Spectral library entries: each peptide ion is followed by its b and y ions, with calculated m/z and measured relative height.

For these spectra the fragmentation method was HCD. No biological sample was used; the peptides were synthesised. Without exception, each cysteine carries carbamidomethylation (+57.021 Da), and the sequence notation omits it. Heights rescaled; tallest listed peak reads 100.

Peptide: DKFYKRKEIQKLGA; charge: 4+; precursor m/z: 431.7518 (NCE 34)
147.076(28.0) y2+
244.129(9.0) b2+
260.160(7.0) y3+
315.203(2.0) y6++
322.855(1.0) b7+++
365.870(3.0) b8+++
388.255(20.0) y4+
390.915(2.0) y10+++
391.198(6.0) b3+
403.564(7.0) b9+++
443.771(1.0) y8++
445.270(19.0) y11+++
483.780(8.0) b7++
488.949(18.0) b11+++
494.293(100.0) y12+++
516.314(12.0) y5+
521.822(4.0) y9++
526.644(3.0) b12+++
536.991(9.0) y13+++
545.651(3.0) b13+++
548.301(5.0) b8++
585.870(18.0) y10++
604.843(3.0) b9++
629.398(3.0) y6+
667.401(12.0) y11++
668.872(6.0) b10++
732.920(3.0) b11++
740.935(2.0) y12++

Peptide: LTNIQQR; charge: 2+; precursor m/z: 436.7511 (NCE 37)
175.119(100.0) y1+
215.139(13.0) b2+
303.178(15.0) y2+
329.182(3.0) b3+
431.236(33.0) y3+
544.320(43.0) y4+
658.363(80.0) y5+
759.411(56.0) y6+

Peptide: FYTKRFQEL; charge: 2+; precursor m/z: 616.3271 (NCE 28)
132.102(4.0) y1+
261.145(3.0) y2+
311.139(29.0) b2+
412.187(7.0) b3+
461.261(39.0) y7++
486.259(7.0) b7++
542.793(41.0) y8++
550.780(32.0) b8++
692.373(15.0) y5+
696.383(9.0) b5+
820.468(20.0) y6+
843.451(7.0) b6+
921.515(100.0) y7+
971.510(11.0) b7+
1084.579(10.0) y8+
1100.552(2.0) b8+

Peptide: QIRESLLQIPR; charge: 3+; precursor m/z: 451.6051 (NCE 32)
136.589(3.0) y2++
175.119(21.0) y1+
242.150(11.0) b2+
257.161(2.0) y4++
272.172(48.0) y2+
307.666(3.0) b5++
313.703(3.0) y5++
364.208(4.0) b6++
385.256(45.0) y3+
398.251(3.0) b3+
478.282(1.0) y8++
513.314(100.0) y4+
527.294(2.0) b4+
556.333(9.0) y9++
612.875(5.0) y10++
614.326(28.0) b5+
626.398(32.0) y5+
727.410(52.0) b6+
739.482(1.0) y6+
840.494(11.0) b7+
968.552(4.0) b8+

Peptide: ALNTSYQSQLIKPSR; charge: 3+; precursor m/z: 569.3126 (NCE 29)
175.119(5.0) y1+
185.128(35.0) b2+
299.171(10.0) b3+
357.237(2.0) y6++
359.204(45.0) y3+
400.219(3.0) b4+
464.782(12.0) y8++
487.299(30.0) y4+
528.812(18.0) y9++
600.383(17.0) y5+
610.343(49.0) y10++
653.859(73.0) y11++
704.383(59.0) y12++
713.467(13.0) y6+
761.405(100.0) y13++
817.947(2.0) y14++
841.525(8.0) y7+
928.557(22.0) y8+
1056.616(12.0) y9+
1219.679(5.0) y10+
1306.711(4.0) y11+

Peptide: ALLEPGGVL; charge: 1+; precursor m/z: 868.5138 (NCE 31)
185.128(12.0) b2+
231.170(1.0) y2+
288.192(1.0) y3+
298.213(14.0) b3+
427.255(4.0) b4+
442.266(100.0) y5+
571.309(2.0) y6+
638.351(5.0) b7+
737.419(5.0) b8+

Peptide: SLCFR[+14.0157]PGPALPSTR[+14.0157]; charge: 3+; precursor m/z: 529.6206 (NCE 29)
189.135(3.0) y1+
201.123(9.0) b2+
237.637(9.0) y4++
361.154(2.0) b3+
377.214(2.0) y3+
378.224(2.0) y7++
455.261(1.0) y9++
474.267(26.0) y4+
500.755(7.0) b9++
540.320(4.0) y10++
557.297(2.0) b10++
587.351(3.0) y5+
613.854(26.0) y11++
658.388(1.0) y6+
678.339(3.0) b5+
693.869(100.0) y12++
750.411(2.0) y13++
755.441(1.0) y7+
832.413(1.0) b7+
909.515(4.0) y9+
1000.503(4.0) b9+
1113.587(2.0) b10+

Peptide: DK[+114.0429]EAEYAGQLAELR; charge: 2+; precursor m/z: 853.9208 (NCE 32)
175.119(13.0) y1+
288.203(24.0) y2+
358.172(18.0) b2+
417.246(12.0) y3+
487.215(29.0) b3+
488.283(16.0) y4+
558.252(11.0) b4+
601.367(17.0) y5+
687.294(11.0) b5+
729.425(7.0) y6+
786.447(67.0) y7+
796.407(2.0) y13++
850.358(6.0) b6+
857.484(80.0) y8+
921.395(5.0) b7+
1020.547(100.0) y9+
1149.590(71.0) y10+
1219.559(2.0) b10+
1220.627(98.0) y11+
1349.670(78.0) y12+

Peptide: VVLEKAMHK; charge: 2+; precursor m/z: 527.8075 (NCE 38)
147.113(75.0) y1+
199.144(100.0) b2+
284.172(72.0) y2+
312.228(11.0) b3+
415.212(39.0) y3+
428.739(27.0) y7++
486.249(49.0) y4+
614.344(57.0) y5+
743.387(56.0) y6+
856.471(88.0) y7+

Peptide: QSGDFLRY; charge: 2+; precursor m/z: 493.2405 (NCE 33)
182.081(20.0) y1+
216.098(8.0) b2+
299.671(5.0) y4++
338.182(58.0) y2+
402.704(62.0) b7++
451.266(70.0) y3+
598.335(100.0) y4+
713.362(26.0) y5+
770.383(82.0) y6+
857.415(43.0) y7+

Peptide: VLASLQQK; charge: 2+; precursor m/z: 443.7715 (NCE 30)
147.113(11.0) y1+
213.160(28.0) b2+
275.171(9.0) y2+
284.197(3.0) b3+
394.237(1.0) y7++
403.230(6.0) y3+
516.314(7.0) y4+
603.346(23.0) y5+
674.383(100.0) y6+
787.467(21.0) y7+

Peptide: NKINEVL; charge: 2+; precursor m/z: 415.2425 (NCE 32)
132.102(100.0) y1+
231.170(3.0) y2+
235.640(3.0) b4++
243.145(16.0) b2+
356.229(18.0) b3+
470.272(15.0) b4+
599.315(63.0) b5+
698.383(10.0) b6+
715.435(4.0) y6+